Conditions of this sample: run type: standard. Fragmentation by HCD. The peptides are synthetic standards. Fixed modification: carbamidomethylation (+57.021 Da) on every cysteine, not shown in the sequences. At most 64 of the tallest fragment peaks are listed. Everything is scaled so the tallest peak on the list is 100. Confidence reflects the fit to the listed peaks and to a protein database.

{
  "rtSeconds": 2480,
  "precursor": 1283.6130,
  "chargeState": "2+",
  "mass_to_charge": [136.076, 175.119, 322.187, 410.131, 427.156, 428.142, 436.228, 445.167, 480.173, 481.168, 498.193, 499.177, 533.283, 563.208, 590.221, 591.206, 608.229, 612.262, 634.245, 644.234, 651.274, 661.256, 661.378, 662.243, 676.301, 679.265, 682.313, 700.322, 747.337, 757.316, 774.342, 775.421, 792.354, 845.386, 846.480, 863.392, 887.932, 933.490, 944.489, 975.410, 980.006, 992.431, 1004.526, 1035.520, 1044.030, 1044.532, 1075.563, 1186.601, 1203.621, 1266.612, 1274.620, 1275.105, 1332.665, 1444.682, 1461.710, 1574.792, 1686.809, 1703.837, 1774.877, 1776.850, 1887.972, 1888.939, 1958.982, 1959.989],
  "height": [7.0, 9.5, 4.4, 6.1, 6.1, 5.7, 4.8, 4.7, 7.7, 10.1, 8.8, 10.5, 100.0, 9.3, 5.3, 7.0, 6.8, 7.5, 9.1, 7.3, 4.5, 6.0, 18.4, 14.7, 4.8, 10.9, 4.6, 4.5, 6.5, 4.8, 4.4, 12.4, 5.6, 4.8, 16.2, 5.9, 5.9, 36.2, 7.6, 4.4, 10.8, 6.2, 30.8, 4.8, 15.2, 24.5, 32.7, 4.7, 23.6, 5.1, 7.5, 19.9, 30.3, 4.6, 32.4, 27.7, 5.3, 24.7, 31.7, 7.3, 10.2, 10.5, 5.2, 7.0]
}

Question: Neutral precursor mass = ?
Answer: Neutral mass: 2565.211 Da; formula: (m/z − 1.00728) × 2.

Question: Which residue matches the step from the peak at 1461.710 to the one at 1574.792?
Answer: Measured gap 113.082 versus residue mass 113.084: a match to leucine or isoleucine (L/I).

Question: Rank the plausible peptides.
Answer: YSNDGAALAELEEQAASANKPNFR (0.99)

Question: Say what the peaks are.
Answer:
immonium Y 136.076
y1 175.119
y2 322.187
y3 436.228
b4 480.173
y4 533.283
b6-H2O 590.221
b6-NH3 591.206
b6 608.229
a7 651.274
b7-H2O 661.256
y5 661.378
b7-NH3 662.243
b7 679.265
b8-H2O 774.342
y6 775.421
b8 792.354
b9-H2O 845.386
b9 863.392
y16++ 887.932
y8 933.490
y17++ 944.489
b10-NH3 975.410
y18++ 980.006
b10 992.431
y9 1004.526
y20-NH3++ 1035.520
y20++ 1044.030
y20++ M+1 1044.532
y10 1075.563
y11-NH3 1186.601
y11 1203.621
parent-NH3++ 1275.105
y12 1332.665
y13-NH3 1444.682
y13 1461.710
y14 1574.792
y15-NH3 1686.809
y15 1703.837
y16 1774.877
y17 1887.972
y18 1958.982
y18 M+1 1959.989

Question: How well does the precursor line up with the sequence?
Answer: Against the calculated m/z of 1283.6121, the error is +0.7 ppm.

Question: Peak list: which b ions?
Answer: b4, b6, b7, b8, b9 and b10.

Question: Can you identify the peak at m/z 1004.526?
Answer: Peak m/z 1004.526 -> y9: the last 9 residues (ASANKPNFR), charge 1+.